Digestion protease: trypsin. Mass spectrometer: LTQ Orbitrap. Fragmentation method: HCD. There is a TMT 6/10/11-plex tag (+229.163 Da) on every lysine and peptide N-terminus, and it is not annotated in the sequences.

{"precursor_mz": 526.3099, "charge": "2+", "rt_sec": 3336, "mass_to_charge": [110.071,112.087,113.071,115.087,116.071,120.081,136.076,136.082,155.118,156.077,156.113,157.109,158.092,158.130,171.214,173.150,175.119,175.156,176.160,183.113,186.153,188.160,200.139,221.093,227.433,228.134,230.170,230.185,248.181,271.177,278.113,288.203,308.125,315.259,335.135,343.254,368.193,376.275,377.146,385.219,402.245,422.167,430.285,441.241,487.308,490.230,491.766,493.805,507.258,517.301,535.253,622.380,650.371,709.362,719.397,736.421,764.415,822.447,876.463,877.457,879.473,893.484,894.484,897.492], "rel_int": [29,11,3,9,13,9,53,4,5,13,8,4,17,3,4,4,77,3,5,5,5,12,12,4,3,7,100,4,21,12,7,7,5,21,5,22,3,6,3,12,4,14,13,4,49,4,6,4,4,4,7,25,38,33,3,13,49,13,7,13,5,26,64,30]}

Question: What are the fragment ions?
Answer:
175.12,y1 +R
288.20,y2 +I
402.25,y3 +N
709.36,y6 +SGY
343.25,b1 +I
430.29,b2 +S
487.31,b3 +G
650.37,b4 +Y
764.42,b5 +N
157.11,y1-H2O
158.09,y1-NH3
271.18,y2-NH3
385.22,y3-NH3
315.26,a1
622.38,a4
736.42,a5
517.30,precursor-H2O 2+
200.14,NI-CO internal
221.09,GY internal
228.13,NI internal
278.11,YN internal
308.13,SGY internal
335.14,GYN internal
422.17,SGYN internal
112.09,Imm-R-NH3
136.08,Imm-Y
230.17,intact tag

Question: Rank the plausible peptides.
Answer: ISGYNIR [99%]

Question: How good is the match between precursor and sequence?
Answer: The theoretical value, m/z 526.3085, yields a relative error of +2.6 ppm.

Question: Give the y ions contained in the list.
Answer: y1, y2, y3 and y6.